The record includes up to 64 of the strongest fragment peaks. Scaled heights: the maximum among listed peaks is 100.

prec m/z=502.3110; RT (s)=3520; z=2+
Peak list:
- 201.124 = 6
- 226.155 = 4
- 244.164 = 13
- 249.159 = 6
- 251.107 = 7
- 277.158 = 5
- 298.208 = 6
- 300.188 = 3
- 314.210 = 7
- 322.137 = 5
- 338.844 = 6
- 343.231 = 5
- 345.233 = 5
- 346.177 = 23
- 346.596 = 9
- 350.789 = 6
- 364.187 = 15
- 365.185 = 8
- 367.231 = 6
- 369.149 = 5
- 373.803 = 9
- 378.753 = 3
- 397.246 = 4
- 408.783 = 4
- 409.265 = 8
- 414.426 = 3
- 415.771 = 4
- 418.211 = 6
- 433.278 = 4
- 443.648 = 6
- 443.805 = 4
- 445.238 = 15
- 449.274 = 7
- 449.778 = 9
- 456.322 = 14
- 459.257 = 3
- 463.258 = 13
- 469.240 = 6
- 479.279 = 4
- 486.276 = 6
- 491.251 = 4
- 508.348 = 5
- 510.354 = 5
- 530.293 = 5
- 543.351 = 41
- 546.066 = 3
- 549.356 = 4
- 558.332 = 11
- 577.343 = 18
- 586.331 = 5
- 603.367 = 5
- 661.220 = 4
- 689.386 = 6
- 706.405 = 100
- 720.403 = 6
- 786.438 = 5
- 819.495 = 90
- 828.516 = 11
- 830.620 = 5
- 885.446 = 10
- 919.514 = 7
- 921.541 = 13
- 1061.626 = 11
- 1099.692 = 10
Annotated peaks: 201.124: int. SI | 226.155: y2-H2O | 244.164: y2 | 298.208: b3 | 300.188: int. SIV | 343.231: y3 | 364.187: int. LYS | 456.322: y4 | 530.293: b5-H2O | 543.351: y5 | 689.386: y6-NH3 | 706.405: y6 | 819.495: y7
Hits:
1. ALLYSIVPK - firm
Chemical formula: C49H82N10O12; Calculated mass: 1002.6114 Da; Mass error: -3.9 ppm; Share of listed intensity explained: 46%; Backbone bonds with an ion: 6 of 8; Precursor neutral mass: 1002.607 Da

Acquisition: Proteins were cut into peptides with trypsin. Instrument used: timsTOF Pro.